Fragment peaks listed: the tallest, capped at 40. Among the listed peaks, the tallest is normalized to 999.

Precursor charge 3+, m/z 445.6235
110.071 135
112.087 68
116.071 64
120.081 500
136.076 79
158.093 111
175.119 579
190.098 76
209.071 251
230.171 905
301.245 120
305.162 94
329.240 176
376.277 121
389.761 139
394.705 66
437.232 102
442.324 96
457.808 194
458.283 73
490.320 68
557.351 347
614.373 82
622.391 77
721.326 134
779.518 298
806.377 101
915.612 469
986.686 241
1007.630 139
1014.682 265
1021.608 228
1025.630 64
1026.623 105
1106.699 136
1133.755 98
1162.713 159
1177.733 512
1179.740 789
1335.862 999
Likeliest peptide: (tmt)-VLDK(tmt)VFR, 0.99
Modifications: a TMT 6/10/11-plex tag on the N-terminus and a TMT 6/10/11-plex tag on K4
Formula: C57[13C]8H109N13[15N]2O14
Theoretical neutral mass: 1333.8488 Da
Mass error: -0.1 ppm
Protein match: Transport and Golgi organization protein 1 homolog (MIA3, Q5JRA6)
Protein's organism: Homo sapiens
Neutral mass: 1333.849 Da
Stretches of unproven order: V5-F6
Assignments: 112.09 immonium R-NH3; 120.08 immonium F; 158.09 y1-NH3; 175.12 y1; 230.17 tag ion; 301.25 a1; 305.16 y2-NH3; 329.24 b1; 389.76 y4²⁺; 442.32 b2; 457.81 b4²⁺; 557.35 b3

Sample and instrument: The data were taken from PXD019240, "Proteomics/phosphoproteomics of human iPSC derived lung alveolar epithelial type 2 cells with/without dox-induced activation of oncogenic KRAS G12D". The origin of the sample is Homo sapiens. The sample: strain: iPSC line with NKX2-1 GFP and SFTPC tdTomato reporters; material: iPSC-derived alveolar epithelial type 2 cells; genotype: doxycycline-inducible KRAS G12D in AAVS1; extract: whole proteome; tmt mix: doxycycline vs vehicle. Protein digestion was performed with trypsin. Instrument used: Q Exactive HF-X. Note that fragments of known charge are reported as if singly charged.